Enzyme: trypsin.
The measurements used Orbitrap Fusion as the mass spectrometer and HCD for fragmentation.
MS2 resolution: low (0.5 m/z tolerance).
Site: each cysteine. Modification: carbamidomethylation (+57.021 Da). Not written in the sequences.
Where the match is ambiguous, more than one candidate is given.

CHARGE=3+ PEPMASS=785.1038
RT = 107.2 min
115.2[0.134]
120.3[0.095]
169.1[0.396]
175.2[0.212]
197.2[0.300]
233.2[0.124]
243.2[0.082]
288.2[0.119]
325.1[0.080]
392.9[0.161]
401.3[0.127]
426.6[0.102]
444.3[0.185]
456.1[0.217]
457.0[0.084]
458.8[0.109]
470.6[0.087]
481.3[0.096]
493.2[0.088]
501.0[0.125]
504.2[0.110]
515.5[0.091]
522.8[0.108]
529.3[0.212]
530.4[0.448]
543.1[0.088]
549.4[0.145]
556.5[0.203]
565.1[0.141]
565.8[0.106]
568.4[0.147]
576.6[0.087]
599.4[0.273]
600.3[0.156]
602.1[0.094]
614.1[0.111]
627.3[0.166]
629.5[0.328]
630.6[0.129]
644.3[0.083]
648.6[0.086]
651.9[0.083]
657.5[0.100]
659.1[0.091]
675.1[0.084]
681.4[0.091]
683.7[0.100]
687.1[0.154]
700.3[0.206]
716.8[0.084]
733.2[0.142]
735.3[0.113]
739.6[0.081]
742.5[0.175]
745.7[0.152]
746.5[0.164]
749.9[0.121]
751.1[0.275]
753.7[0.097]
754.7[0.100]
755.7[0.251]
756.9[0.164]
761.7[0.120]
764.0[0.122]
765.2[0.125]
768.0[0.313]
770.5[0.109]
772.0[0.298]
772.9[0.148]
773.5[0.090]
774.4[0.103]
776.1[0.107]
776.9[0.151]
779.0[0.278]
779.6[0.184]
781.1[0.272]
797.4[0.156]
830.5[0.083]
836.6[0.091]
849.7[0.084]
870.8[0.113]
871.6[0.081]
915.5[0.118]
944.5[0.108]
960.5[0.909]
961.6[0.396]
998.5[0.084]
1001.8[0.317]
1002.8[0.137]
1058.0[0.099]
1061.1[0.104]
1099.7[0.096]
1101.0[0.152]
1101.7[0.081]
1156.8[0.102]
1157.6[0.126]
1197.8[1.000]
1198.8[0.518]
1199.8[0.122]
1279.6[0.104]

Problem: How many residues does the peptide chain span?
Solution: 20 residues.

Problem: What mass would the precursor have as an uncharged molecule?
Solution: With 1.00728 as the proton mass, (m/z − 1.00728) × 3 = 2352.290 Da.

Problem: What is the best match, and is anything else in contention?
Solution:
  FIGIHFMNPVPVMQLVELIR | very strong

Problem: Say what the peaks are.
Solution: 1197.8 is y10, 960.5 is b8, 1198.8 is y10 isotope, 530.4 is y4, 961.6 is b8 isotope, 629.5 is y5, 1001.8 is y8, 599.4 is y10 2+, 175.2 is y1, 529.3 is b9 2+, 742.5 is y6, 627.3 is b11 2+, 568.4 is b5, 1002.8 is y8 isotope, 630.6 is y5 isotope, 401.3 is y3, 288.2 is y2, 754.7 is y13 2+, 243.2 is b2-H2O

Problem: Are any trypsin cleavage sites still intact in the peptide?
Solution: Zero missed sites.

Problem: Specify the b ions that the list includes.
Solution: b5, b8, b9 and b11.